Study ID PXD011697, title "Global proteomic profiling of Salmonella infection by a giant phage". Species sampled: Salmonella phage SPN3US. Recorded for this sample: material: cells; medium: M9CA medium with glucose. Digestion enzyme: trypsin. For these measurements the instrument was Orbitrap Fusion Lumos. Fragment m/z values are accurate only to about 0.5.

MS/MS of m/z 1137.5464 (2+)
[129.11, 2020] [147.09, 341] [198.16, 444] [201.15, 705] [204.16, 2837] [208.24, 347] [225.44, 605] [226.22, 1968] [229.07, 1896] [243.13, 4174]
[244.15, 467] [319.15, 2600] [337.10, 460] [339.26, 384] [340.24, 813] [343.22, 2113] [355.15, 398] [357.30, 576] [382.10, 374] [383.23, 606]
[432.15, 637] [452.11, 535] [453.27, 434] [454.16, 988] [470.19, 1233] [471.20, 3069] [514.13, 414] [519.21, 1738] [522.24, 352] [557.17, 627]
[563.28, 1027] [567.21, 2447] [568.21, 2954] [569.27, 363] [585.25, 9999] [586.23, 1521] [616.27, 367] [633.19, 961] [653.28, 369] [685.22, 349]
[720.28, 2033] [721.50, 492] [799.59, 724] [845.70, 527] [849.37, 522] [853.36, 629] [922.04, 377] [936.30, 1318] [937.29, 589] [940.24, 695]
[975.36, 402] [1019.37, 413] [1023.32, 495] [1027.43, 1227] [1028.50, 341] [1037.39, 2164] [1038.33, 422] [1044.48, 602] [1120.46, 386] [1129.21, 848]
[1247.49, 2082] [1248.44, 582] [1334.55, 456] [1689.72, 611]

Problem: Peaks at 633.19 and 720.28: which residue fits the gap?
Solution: Peak-to-peak difference 87.09; matches serine (S), residue mass 87.03.

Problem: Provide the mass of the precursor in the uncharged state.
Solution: The neutral mass is 2273.078 Da, from (m/z − 1.00728) × 2.

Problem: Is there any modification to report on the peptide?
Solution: None.

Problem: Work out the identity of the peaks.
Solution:
147.09	y1
204.16	y2
319.15	y3
432.15	y4
519.21	y5
633.19	y6
720.28	y7
849.37	y8
936.30	y9
1037.39	y10
1247.49	y12
1334.55	y13
1689.72	y17
229.07	b2
343.22	b3
471.20	b4
585.25	b5
853.36	b8
1027.43	b10
129.11	y1-H2O
616.27	y6-NH3
1019.37	y10-H2O
454.16	b4-NH3
567.21	b5-H2O
568.21	b5-NH3
201.15	a2
557.17	a5
569.27	b5-NH3 iso1
586.23	b5 iso1
937.29	y9 iso1
1028.50	b10 iso1
1038.33	y10 iso1
1248.44	y12 iso1

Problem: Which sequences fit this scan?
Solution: VENKNPGNSSPITSESNSIDGK (confidence 99%)

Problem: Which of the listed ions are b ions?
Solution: b2, b3, b4, b5, b8 and b10.